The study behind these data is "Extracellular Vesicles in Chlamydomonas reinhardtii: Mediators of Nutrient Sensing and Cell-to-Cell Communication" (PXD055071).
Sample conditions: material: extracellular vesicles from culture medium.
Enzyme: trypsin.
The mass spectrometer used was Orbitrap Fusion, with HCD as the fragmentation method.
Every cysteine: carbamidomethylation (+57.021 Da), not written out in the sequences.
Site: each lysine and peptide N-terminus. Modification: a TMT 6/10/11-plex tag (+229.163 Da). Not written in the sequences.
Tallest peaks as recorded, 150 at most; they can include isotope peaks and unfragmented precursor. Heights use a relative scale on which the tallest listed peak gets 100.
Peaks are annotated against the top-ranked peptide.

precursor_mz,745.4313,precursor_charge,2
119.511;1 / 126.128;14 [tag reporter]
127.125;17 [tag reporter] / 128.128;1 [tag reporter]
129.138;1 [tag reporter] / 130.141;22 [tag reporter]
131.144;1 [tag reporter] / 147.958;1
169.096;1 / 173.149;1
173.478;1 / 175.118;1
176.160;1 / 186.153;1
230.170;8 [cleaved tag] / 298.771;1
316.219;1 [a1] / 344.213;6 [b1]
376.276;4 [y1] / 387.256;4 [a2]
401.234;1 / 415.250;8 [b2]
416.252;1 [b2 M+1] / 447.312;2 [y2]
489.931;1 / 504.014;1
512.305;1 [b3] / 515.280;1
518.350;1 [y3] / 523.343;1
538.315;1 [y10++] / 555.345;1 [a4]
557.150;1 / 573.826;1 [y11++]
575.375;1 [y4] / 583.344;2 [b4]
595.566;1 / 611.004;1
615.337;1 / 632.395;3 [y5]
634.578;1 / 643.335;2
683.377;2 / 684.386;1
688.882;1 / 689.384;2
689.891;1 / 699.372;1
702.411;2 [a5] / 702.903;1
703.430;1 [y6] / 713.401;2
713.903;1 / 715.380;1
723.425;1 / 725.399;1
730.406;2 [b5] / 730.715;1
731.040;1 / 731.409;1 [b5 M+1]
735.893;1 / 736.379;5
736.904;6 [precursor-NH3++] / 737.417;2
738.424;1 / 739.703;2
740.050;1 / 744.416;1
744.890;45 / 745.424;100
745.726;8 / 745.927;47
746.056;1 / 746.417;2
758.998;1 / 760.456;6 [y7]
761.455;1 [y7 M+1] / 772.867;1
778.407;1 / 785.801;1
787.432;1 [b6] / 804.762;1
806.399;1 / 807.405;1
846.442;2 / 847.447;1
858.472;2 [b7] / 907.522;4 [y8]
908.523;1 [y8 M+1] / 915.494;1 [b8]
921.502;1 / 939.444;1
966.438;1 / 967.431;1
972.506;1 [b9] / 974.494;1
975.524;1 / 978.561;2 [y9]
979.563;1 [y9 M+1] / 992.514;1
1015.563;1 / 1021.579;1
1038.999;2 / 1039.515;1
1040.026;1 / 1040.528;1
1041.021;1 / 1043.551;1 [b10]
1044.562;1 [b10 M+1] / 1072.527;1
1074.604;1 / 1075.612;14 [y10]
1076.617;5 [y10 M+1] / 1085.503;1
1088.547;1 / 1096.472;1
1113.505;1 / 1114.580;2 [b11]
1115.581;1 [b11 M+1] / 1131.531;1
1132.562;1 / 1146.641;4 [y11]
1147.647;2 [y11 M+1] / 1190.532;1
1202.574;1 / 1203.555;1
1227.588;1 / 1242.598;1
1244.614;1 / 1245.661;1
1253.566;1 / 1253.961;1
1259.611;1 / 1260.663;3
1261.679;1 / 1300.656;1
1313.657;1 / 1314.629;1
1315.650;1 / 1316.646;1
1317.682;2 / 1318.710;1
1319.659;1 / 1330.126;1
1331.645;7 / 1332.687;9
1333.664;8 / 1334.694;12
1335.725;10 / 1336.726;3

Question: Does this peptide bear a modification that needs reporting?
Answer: No, there is none to report.

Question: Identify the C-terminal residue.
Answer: Lysine, i.e. K.

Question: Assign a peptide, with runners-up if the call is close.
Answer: NAPAFGAGGAAK (very strong)
Apparently also in the isolation window: GNNQYCFK/2 at m/z 744.89, with 401.234 is b2; 515.280 is b3; 523.343 is y2; 643.335 is b4; 683.377 is y3; 806.399 is b5; 846.442 is y4; 966.438 is b6; 974.494 is y5; 1088.547 is y6; 1113.505 is b7